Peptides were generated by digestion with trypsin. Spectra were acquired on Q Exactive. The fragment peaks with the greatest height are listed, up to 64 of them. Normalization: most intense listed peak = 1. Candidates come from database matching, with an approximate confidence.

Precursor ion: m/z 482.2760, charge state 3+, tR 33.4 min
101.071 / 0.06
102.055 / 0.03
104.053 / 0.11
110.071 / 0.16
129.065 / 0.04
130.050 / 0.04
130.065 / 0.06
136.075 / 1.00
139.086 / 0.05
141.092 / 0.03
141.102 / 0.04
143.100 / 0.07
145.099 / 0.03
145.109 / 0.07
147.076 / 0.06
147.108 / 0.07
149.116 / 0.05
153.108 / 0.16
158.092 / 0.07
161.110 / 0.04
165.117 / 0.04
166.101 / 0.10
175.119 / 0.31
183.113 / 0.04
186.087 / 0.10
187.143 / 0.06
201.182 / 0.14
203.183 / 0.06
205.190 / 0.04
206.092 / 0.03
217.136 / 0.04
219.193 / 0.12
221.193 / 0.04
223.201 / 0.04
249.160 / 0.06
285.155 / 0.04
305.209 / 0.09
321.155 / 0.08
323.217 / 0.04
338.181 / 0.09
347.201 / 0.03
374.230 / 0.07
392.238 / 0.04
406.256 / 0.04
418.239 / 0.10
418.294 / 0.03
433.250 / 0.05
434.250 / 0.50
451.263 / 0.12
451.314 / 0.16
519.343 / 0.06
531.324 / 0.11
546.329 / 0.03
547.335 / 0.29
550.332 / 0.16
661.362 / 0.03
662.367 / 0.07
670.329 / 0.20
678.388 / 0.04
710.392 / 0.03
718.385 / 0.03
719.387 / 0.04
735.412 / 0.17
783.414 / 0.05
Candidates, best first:
- [iTRAQ8plex]-ELYGQVLYR, probability 0.99
Chemical formula: C60[13C]7H105N16[15N]O18 | Precursor error: +2.3 ppm | Share of listed intensity explained: 54% | Cleavages seen: 8 of 8 | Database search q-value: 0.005 | Measured neutral mass: 1443.806 Da | Order not fixed by the main ion series: none
Peaks accounted for: 101.071 (immonium Q), 102.055 (immonium E), 136.075 (immonium Y), 158.092 (y1-NH3), 175.119 (y1), 186.087 (internal GQ), 285.155 (internal GQV), 305.209 (tag ion), 321.155 (y2-NH3), 338.181 (y2), 406.256 (a1), 433.250 (y3-H2O), 434.250 (b1), 451.263 (y3), 519.343 (a2), 547.335 (b2), 550.332 (y4), 661.362 (y5-NH3), 678.388 (y5), 710.392 (b3), 718.385 (y6-NH3), 735.412 (y6)